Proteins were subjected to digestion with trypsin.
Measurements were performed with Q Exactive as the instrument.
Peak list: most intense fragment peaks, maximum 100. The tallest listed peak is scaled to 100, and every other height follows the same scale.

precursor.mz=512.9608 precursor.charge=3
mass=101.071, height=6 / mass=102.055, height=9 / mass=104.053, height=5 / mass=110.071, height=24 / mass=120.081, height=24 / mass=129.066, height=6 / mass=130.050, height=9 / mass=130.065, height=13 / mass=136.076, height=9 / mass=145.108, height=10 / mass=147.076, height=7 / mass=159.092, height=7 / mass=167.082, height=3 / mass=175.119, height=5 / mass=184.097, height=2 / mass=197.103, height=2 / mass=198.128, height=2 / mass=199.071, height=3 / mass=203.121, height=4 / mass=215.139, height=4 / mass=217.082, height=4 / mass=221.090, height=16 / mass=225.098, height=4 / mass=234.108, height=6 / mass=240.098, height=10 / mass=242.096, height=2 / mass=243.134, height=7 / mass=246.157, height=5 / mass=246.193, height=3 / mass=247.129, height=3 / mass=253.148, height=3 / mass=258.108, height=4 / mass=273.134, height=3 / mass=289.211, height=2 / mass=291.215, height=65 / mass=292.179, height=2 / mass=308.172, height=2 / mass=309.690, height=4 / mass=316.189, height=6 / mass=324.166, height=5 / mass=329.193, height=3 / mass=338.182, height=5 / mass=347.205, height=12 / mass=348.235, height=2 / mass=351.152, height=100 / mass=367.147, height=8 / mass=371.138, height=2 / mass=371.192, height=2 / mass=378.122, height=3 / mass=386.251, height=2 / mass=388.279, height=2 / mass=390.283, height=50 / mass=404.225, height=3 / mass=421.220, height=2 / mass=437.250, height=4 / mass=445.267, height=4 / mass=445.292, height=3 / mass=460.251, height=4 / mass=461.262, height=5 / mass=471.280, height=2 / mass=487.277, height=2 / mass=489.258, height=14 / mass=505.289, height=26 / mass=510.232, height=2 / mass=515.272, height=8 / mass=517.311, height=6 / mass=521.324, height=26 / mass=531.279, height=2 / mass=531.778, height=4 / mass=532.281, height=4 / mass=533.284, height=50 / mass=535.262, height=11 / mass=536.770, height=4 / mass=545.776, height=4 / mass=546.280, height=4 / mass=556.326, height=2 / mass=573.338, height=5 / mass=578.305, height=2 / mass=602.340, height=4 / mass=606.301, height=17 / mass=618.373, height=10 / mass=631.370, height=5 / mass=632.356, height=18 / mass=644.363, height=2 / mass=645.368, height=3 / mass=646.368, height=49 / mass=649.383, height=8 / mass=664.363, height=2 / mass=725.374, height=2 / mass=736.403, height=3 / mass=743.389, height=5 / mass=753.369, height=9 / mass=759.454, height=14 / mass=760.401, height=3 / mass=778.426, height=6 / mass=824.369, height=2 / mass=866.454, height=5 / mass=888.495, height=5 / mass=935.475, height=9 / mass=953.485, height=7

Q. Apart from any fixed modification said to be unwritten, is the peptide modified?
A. Yes, list an iTRAQ 4-plex tag on the N-terminus and an iTRAQ 4-plex tag on K10.

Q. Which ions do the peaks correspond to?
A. 291.215 -> y1, 390.283 -> y2, 521.324 -> y3, 649.383 -> y4, 778.426 -> y5, 246.157 -> b1, 347.205 -> b2, 533.284 -> b3, 646.368 -> b4, 759.454 -> b5, 888.495 -> b6, 631.370 -> y4-H2O, 632.356 -> y4-NH3, 437.250 -> y6-H2O^2, 329.193 -> b2-H2O, 515.272 -> b3-H2O, 505.289 -> a3, 618.373 -> a4, 215.139 -> int LE-CO, 240.098 -> int EQ-H2O, 243.134 -> int LE, 258.108 -> int EQ, 371.192 -> int LEQ, 101.071 -> imm(Q), 102.055 -> imm(E), 104.053 -> imm(M), 159.092 -> imm(W), 145.108 -> whole tag

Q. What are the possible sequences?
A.
#1 [iTRAQ4plex]-TTWILEQMVK[iTRAQ4plex]: 0.99

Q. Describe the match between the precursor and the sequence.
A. The m/z calculates to 512.9615, so the error is -1.3 ppm.

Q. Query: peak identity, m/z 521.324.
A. Ion y3 is the peak at m/z 521.324: the last 3 residues (MVK), charge 1+.

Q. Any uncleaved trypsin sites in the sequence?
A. No.